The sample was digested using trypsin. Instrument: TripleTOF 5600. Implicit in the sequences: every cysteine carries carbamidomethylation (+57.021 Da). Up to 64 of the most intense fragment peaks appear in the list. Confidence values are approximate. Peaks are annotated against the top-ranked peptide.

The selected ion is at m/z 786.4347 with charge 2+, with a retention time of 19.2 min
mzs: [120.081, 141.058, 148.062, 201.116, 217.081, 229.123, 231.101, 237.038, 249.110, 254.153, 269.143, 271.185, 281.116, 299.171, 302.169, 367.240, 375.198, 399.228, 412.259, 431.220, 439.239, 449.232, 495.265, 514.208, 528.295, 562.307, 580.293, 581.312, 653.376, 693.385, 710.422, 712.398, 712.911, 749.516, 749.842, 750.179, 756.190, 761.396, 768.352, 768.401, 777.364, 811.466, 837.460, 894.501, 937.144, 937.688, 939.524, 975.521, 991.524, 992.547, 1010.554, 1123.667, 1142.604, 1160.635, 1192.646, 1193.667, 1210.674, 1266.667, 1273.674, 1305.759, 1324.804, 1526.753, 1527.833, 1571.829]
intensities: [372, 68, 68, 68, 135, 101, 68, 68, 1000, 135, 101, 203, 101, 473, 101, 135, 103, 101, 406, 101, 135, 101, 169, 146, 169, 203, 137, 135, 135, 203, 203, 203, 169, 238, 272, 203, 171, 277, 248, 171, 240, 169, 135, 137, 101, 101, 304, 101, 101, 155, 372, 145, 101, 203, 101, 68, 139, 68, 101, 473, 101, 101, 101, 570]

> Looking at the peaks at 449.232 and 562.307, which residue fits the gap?
Subtraction gives 113.075, which matches the residue mass of leucine or isoleucine (L/I) (113.084).

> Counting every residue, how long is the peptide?
Length: 17 residues.

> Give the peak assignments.
148.062 y1, 249.110 y2, 449.232 y4, 562.307 y5, 761.396 y8, 975.521 y10, 1160.635 y13, 299.171 b3, 412.259 b4, 710.422 b8, 811.466 b9, 939.524 b11, 1010.554 b12, 1123.667 b13, 1210.674 b14, 231.101 y2-H2O, 431.220 y4-H2O, 1142.604 y13-H2O, 693.385 b8-NH3, 992.547 b12-H2O, 1192.646 b14-H2O, 1193.667 b14-NH3, 1305.759 b15-H2O, 302.169 internal SLT

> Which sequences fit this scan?
NALLGGALTGAALSLTE (0.99)

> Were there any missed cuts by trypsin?
The peptide contains none.

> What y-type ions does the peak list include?
y1, y2, y4, y5, y8, y10 and y13.

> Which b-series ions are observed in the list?
b3, b4, b8, b9, b11, b12, b13 and b14.